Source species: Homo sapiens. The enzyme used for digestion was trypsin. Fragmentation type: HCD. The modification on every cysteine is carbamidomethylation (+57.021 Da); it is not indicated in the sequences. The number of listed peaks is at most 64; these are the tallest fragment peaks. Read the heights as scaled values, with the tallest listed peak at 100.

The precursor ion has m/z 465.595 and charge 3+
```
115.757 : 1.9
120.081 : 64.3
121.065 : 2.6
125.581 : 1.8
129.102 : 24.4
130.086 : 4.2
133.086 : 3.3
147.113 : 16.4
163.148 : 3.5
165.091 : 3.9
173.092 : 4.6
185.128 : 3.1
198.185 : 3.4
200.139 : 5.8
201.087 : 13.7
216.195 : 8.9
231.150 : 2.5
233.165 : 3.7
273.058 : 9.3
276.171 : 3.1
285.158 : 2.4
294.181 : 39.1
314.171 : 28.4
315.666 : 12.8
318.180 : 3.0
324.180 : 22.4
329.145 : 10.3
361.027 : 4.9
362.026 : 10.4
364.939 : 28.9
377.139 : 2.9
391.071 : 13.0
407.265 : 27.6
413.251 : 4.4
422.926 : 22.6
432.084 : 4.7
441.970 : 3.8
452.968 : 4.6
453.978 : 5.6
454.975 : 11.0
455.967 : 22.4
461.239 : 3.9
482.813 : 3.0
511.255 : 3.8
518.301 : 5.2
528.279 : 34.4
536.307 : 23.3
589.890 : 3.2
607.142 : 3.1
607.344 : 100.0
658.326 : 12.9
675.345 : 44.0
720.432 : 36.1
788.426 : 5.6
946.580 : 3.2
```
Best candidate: AKVNDFLAEIFK (prob. 0.99)
Modified residues: none
From protein: Cytoskeleton-associated protein 5 (CKAP5, Q14008)
Location: 1827-1838
Taxon: Homo sapiens
Peak annotations: 120.081 -> imm F | 129.102 -> y1-H2O | 130.086 -> y1-NH3 | 147.113 -> y1 | 173.092 -> internal AE-CO | 185.128 -> internal LA | 200.139 -> b2 | 201.087 -> internal AE | 276.171 -> y2-H2O | 294.181 -> y2 | 314.171 -> internal LAE | 329.145 -> internal VND | 407.265 -> y3 | 413.251 -> b4 | 461.239 -> internal FLAE | 511.255 -> b5-NH3 | 518.301 -> y4-H2O | 528.279 -> b5 | 536.307 -> y4 | 607.344 -> y5 | 658.326 -> b6-NH3 | 675.345 -> b6 | 720.432 -> y6 | 788.426 -> b7